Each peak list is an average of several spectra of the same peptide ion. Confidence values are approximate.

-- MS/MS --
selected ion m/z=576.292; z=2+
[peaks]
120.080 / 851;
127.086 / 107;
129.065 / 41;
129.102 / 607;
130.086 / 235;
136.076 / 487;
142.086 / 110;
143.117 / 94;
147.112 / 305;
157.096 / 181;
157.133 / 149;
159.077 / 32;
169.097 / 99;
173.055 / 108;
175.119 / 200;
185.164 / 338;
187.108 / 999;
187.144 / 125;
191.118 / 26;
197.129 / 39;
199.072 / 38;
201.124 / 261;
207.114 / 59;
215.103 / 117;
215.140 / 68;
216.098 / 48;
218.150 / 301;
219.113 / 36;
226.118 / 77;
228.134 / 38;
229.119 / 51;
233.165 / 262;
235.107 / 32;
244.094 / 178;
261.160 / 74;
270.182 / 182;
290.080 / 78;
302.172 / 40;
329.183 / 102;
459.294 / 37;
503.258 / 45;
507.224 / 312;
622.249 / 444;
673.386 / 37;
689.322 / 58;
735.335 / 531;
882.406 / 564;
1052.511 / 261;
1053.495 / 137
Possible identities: {"VGLFLDC[Carbamidomethyl]EAK": "firm, 99%"}
Bonds covered: 8 of 9
Residues the ladder does not order: C7-E8
Annotation: y1 (147.112), y2 (218.150), y4 (507.224), y5 (622.249), y6 (735.335), y7 (882.406), y9 (1052.511), b2 (157.096), b3 (270.182), y1-17 (130.086), y2-17 (201.124), y3-18 (329.183), a2 (129.102), int LD (229.119), int LF-28 (233.165), int LF (261.160), int C[Carbamidomethyl]E (290.080), F immonium (120.080)

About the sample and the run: The analysed material came from Homo sapiens. The experiment used HCD for fragmentation.